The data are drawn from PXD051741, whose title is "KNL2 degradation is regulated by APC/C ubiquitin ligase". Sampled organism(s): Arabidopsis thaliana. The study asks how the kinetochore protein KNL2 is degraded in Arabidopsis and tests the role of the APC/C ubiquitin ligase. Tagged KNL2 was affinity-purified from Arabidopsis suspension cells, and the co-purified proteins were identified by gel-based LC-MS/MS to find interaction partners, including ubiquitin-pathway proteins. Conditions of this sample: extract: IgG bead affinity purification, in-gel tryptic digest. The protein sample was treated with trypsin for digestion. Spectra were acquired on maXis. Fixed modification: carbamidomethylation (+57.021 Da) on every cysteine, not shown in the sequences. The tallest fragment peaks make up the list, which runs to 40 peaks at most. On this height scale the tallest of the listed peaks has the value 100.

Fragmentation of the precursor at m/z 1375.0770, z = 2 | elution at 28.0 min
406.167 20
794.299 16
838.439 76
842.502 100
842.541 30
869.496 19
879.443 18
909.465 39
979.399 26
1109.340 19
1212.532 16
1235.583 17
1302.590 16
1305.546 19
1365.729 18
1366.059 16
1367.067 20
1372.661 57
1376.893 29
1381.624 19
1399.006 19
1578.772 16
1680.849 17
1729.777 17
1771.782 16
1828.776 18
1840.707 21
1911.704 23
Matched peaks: 838.439 -> y10 | 909.465 -> y11 | 794.299 -> b8 | 979.399 -> b11 | 1840.707 -> b20 | 1911.704 -> b21 | 1366.059 -> parent-H2O^2
Peptide: MYQGAGGEAGGPGASGM[Oxidation]DDDAPPASGGAGPK (prob. 55%); or M[Oxidation]YQGAGGEAGGPGASGMDDDAPPASGGAGPK (prob. 5%)
Precursor neutral mass: 2748.139 Da